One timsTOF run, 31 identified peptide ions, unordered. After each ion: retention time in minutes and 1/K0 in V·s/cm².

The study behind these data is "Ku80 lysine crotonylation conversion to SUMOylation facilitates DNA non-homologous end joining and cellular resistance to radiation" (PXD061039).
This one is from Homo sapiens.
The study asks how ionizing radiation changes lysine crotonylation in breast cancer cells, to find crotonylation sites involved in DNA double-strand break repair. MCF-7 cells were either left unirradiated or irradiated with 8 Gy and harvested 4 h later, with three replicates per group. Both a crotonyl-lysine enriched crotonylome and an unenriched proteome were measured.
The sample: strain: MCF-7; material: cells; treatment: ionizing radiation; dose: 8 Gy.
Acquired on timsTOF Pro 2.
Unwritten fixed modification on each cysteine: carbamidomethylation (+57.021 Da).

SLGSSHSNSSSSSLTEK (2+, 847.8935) RT 4.1 min; 1/K0 = 1.094
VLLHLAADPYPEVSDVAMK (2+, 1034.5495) RT 55.9 min; 1/K0 = 1.233
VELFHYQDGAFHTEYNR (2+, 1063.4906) RT 35.7 min; 1/K0 = 1.210
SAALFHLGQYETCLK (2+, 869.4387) RT 44.4 min; 1/K0 = 1.160
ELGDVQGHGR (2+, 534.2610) RT 0.0 min; 1/K0 = 0.849
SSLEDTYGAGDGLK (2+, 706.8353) RT 23.8 min; 1/K0 = 0.992
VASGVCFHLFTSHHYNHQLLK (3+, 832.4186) RT 29.0 min; 1/K0 = 1.039
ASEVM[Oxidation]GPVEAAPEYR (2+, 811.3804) RT 21.3 min; 1/K0 = 1.048
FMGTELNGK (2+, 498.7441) RT 16.0 min; 1/K0 = 0.837
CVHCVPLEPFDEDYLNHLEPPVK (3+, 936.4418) RT 61.9 min; 1/K0 = 1.099
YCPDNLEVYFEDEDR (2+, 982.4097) RT 55.4 min; 1/K0 = 1.144
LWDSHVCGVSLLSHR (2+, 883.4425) RT 36.5 min; 1/K0 = 1.172
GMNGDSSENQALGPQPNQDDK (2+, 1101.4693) RT 11.4 min; 1/K0 = 1.178
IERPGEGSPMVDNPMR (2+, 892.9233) RT 21.8 min; 1/K0 = 1.078
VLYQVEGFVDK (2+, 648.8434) RT 41.5 min; 1/K0 = 0.975
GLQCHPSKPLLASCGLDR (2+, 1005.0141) RT 18.0 min; 1/K0 = 1.206
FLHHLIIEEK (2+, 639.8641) RT 18.7 min; 1/K0 = 0.987
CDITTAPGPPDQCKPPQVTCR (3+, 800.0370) RT 22.2 min; 1/K0 = 0.922
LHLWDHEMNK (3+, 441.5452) RT 15.8 min; 1/K0 = 0.779
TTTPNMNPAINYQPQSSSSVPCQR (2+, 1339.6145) RT 32.6 min; 1/K0 = 1.319
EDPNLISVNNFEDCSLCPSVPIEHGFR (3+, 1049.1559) RT 68.3 min; 1/K0 = 1.055
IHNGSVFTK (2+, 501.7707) RT 2.9 min; 1/K0 = 0.840
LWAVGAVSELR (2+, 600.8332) RT 50.5 min; 1/K0 = 0.939
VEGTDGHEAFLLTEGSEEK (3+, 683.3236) RT 30.4 min; 1/K0 = 0.885
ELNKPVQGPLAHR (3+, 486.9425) RT 7.3 min; 1/K0 = 0.833
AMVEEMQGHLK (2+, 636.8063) RT 14.2 min; 1/K0 = 0.979
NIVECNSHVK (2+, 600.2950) RT 4.5 min; 1/K0 = 0.927
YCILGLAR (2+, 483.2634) RT 38.1 min; 1/K0 = 0.853
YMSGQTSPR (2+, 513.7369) RT 1.3 min; 1/K0 = 0.867
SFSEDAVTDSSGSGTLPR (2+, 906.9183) RT 28.5 min; 1/K0 = 1.099
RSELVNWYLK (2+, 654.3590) RT 34.1 min; 1/K0 = 0.986